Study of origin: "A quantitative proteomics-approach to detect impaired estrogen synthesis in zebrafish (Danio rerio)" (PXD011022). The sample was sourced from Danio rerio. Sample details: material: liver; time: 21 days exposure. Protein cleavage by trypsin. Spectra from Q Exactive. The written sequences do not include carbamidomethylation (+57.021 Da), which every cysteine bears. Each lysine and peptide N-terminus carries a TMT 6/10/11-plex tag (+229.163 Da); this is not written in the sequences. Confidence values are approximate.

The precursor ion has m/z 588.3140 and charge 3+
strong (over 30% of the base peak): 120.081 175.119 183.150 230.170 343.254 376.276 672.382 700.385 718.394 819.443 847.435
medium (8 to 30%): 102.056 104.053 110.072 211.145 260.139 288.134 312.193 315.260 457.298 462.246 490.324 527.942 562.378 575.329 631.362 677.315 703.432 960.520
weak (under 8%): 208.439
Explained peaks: 175.119 [y(1)]; 462.246 [y(3)]; 575.329 [y(4)]; 672.382 [y(5)]; 343.254 [b(1)]; 457.298 [b(2)]; 631.362 [b(4)]; 718.394 [b(5)]; 847.435 [b(6)]; 960.520 [b(7)]; 700.385 [b(5)-H2O]; 315.260 [a(1)]; 819.443 [a(6)]; 183.150 [int(PI-CO)]; 211.145 [int(PI)]; 260.139 [int(TW-CO)]; 288.134 [int(TW)]; 312.193 [int(PIT)]; 102.056 [E immonium]; 104.053 [M immonium]; 230.170 [tag ion]
Proposed peptide: LNSSSELMPITWR
Est. probability: 99%
Modifications: only the fixed ones | Chemical formula: C75[13C]4H128N19[15N]O23S | Calculated monoisotopic mass: 1761.9286 Da | Precursor mass error: -4.8 ppm | Share of listed intensity explained: 79% | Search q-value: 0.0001 | Measured neutral mass: 1761.920 Da